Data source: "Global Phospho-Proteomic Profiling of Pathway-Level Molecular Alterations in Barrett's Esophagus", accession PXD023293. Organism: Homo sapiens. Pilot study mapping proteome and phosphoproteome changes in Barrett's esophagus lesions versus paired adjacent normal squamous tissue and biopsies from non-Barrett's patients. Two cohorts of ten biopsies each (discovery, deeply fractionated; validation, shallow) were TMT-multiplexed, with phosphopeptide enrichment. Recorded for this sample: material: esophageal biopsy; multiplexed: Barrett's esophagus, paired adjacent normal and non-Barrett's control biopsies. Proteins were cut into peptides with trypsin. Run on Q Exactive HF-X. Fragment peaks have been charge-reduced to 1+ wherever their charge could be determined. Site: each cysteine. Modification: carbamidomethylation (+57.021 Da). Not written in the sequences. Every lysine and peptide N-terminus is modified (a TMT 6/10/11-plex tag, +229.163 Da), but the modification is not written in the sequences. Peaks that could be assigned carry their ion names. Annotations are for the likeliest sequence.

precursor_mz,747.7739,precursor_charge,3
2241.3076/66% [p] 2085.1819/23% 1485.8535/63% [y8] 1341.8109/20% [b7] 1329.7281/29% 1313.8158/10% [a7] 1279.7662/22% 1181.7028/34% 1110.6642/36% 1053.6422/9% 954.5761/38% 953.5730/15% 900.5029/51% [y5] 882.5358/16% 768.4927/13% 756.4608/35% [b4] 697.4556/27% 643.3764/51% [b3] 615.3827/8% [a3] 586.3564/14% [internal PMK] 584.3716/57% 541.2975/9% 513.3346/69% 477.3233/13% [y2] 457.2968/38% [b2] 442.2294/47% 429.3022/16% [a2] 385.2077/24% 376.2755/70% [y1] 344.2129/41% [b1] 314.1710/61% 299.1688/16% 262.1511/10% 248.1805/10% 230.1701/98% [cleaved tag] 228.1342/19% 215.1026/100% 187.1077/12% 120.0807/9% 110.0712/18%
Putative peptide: NIWIPMKPYYTK
Estimated probability: 0.99
Other candidates: n/a
Theoretical neutral mass: 2240.3000 Da | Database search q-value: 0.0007 | From protein: ATP synthase F(0) complex subunit j, mitochondrial (ATP5MJ, P56378) | Position in protein: 8-19 | Residues whose order the peaks leave open: P5-K7, P8-Y10